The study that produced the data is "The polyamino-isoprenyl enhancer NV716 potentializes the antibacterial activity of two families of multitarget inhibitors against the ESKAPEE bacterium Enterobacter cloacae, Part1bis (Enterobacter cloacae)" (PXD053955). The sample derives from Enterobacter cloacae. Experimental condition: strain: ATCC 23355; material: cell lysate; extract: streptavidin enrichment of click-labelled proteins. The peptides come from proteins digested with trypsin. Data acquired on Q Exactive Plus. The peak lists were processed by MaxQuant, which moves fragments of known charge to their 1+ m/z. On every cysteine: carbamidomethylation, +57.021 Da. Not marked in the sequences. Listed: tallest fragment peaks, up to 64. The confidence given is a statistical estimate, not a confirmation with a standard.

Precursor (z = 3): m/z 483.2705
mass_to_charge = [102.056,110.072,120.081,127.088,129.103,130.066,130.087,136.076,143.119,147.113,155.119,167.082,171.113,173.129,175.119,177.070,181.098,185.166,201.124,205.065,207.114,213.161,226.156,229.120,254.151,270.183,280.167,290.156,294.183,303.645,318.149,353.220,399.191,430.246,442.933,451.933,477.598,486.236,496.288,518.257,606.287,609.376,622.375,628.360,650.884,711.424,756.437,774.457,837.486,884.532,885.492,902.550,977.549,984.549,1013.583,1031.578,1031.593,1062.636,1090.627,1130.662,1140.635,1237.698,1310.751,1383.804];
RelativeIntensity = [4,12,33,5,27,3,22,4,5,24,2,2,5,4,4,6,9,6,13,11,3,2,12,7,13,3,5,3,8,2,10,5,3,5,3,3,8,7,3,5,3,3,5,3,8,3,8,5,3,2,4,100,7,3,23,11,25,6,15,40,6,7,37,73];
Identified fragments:
147.113: y1 +K
294.183: y2 +F
902.550: y7
1031.593: y8 +E
1130.662: y9 +V
622.375: y10²⁺ +L
650.884: y11²⁺ +G
205.065: b2 +M(ox)G
318.149: b3 +L
129.103: y1-H2O
130.087: y1-NH3
884.532: y7-H2O
1013.583: y8-H2O
254.151: b3-CH4SO
353.220: b4-CH4SO
977.549: b9-CH4SO
1090.627: b10-CH4SO
1237.698: b11-CH4SO
177.070: a2
290.156: a3
477.598: parent-NH3³⁺
143.119: int(GL-CO)
171.113: int(GL)
185.166: int(LV-CO)
201.124: int(VE-CO)
213.161: int(LV)
229.120: int(VE)
270.183: int(GLV)
496.288: int(EPLR)
609.376: int(PLREL)
102.056: immonium E
120.081: immonium F
Interpretation: M(ox)GLVEPLRELFK (high)
Formula: C66H110N16O18S; Monoisotopic mass: 1446.7905 Da; Error: -0.6 ppm; Intensity explained: 64%; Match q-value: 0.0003; Measured neutral mass: 1446.790 Da